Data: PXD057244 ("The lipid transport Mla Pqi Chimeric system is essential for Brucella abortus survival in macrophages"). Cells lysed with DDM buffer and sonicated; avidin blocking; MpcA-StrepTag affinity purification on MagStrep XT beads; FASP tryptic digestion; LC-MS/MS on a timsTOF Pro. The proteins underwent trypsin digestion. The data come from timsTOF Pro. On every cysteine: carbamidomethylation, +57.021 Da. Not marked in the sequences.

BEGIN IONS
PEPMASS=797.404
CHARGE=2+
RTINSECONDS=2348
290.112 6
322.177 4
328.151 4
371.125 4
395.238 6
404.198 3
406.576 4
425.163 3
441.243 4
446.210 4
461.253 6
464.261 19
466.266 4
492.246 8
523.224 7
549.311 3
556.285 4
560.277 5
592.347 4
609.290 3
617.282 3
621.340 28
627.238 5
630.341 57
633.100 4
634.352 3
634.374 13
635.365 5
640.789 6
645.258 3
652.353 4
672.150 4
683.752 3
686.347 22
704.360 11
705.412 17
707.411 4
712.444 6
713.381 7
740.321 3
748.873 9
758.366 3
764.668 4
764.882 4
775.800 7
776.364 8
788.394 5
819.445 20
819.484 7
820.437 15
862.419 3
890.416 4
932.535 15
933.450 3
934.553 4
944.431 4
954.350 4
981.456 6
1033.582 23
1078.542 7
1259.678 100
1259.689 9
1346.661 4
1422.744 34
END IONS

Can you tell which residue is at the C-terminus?
Arginine (R)

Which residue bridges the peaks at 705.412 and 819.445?
The distance between the peaks is 114.033, which fits the residue mass of asparagine (N), 114.043.

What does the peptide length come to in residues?
It has 15 residues.

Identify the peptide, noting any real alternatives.
GNYPETLNAGIAAFR (0.99)

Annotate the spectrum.
* 1259.678 = y12
* 630.341 = y12++
* 1422.744 = y13
* 621.340 = y12-H2O++
* 1033.582 = y10
* 819.445 = y8
* 464.261 = y4
* 705.412 = y7
* 932.535 = y9
* 634.374 = y6
* 788.394 = precursor-H2O++
* 328.151 = int(PET)
* 645.258 = b6-NH3